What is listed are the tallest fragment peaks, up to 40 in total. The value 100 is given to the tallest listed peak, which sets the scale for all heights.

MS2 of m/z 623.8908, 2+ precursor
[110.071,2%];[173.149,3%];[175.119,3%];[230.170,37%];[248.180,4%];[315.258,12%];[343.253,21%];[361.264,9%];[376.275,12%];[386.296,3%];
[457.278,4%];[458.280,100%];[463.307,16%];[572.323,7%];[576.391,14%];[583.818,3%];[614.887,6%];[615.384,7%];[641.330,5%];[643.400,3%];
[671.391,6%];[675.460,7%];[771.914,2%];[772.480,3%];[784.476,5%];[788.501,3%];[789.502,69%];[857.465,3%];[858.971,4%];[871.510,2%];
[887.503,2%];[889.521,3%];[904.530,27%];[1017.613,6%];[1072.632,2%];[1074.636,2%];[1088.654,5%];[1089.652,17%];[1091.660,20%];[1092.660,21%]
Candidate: (tmt)-LN(deam)NVLSK(tmt)
Confidence: 0.99
Competing matches: none
Modifications: a TMT 6/10/11-plex tag on the N-terminus, deamidation on N2 and a TMT 6/10/11-plex tag on K7
Formula: C50[13C]8H101N11[15N]2O16
Error: -2.2 ppm
Intensity explained: 74%
Bond coverage: 6 of 6
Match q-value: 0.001
Source protein: Dihydrolipoamide acetyltransferase component of pyruvate dehydrogenase complex (CTHT_0009610, G0S0D3)
Protein's organism: Chaetomium thermophilum
Peak annotations:
- 376.275: y(1)
- 463.307: y(2)
- 576.391: y(3)
- 675.460: y(4)
- 789.502: y(5)
- 904.530: y(6)
- 343.253: b(1)
- 458.280: b(2)
- 572.323: b(3)
- 671.391: b(4)
- 784.476: b(5)
- 871.510: b(6)
- 772.480: y(5)-NH3
- 887.503: y(6)-NH3
- 315.258: a(1)
- 643.400: a(4)
- 614.887: p-H2O^2
- 615.384: p-NH3^2
- 230.170: tag ion

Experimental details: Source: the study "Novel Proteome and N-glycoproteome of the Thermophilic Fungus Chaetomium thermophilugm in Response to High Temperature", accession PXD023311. The sample material stems from Thermochaetoides thermophila. Recorded for this sample: strain: CGMCC 3.17990; material: mycelium; medium: CCM medium; time: 3 days growth; temperature: 30, 50 and 55 °C mixed in one TMT set; fraction: 11. Cleavage enzyme: trypsin. The mass spectrometer used was Q Exactive Plus, with HCD as the fragmentation method.